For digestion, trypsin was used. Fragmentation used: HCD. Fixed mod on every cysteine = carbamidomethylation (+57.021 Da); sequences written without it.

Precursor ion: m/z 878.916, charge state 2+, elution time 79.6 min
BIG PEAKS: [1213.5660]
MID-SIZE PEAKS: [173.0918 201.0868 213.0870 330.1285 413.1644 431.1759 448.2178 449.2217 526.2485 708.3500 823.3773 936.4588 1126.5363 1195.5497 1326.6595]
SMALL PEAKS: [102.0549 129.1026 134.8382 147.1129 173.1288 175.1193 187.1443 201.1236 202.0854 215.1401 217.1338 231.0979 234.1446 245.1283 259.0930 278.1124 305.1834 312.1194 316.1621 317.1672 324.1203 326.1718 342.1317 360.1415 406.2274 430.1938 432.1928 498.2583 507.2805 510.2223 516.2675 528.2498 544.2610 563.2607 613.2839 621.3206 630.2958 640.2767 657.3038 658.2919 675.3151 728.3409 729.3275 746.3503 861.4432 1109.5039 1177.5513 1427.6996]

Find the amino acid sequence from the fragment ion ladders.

The neutral mass calculated from the precursor m/z 878.916 and charge 2+ is 1755.817 Da.

Start at 19.018 (water plus a proton) and follow the y series from the C-terminus:
y1 147.1129: +128.0951 = K
y2 234.1446: +87.0317 = S
y3 305.1834: +71.0388 = A
y4 406.2274: +101.0440 = T
y5 507.2805: +101.0531 = T
y6 621.3206: +114.0401 = N
y7 708.3500: +87.0294 = S
y8 823.3773: +115.0273 = D
y9 936.4588: +113.0815 = L/I
y10 1126.5363: +190.0775 = W(+3.99)
y11 1213.5660: +87.0297 = S
y12 1326.6595: +113.0935 = L/I
y13 1427.6996: +101.0401 = T
Between the last y ion and the whole peptide (MH+): 329.13 = a gap, left open

The b ions, taken from the N-terminus, build up from a proton (1.007):
b2 201.0868: +200.0795 = tentatively A + E, order unknown
b3 330.1285: +129.0417 = E
b4 431.1759: +101.0474 = T
b5 544.2610: +113.0851 = L/I

So far the sequence reads {200.0795}ETLSW[+3.9949]LDSNTTASK, with masses in place of the unread parts. Each L may be isoleucine.

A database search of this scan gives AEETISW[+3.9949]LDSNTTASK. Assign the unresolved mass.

Gap 200.0795 -> AE (200.080)
Whole peptide: calculated 1755.816 Da, measured 1755.817.

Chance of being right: 0.90
Marked peaks:
- Imm-E, 102.0549
- y1-H2O, 129.1026
- y1, 147.1129
- a2, 173.0918
- int. IS-CO, 173.1288
- int. TI-CO, 187.1443
- b2, 201.0868
- int. IS, 201.1236
- int. ET-H2O, 213.0870
- int. TI, 215.1401
- int. ET, 231.0979
- y2, 234.1446
- int. EE, 259.0930
- int. SW[+3.9949], 278.1124
- y3, 305.1834
- b3-H2O, 312.1194
- b3, 330.1285
- int. EET-H2O, 342.1317
- int. EET, 360.1415
- y4, 406.2274
- b4-H2O, 413.1644
- int. LDSN, 430.1938
- b4, 431.1759
- y5, 507.2805
- a5, 516.2675
- b5-H2O, 526.2485
- b5, 544.2610
- b6-H2O, 613.2839
- y6, 621.3206
- y7, 708.3500
- y8, 823.3773
- y9, 936.4588
- y10-NH3, 1109.5039
- y10, 1126.5363
- y11-H2O, 1195.5497
- y11, 1213.5660
- y12, 1326.6595
- y13, 1427.6996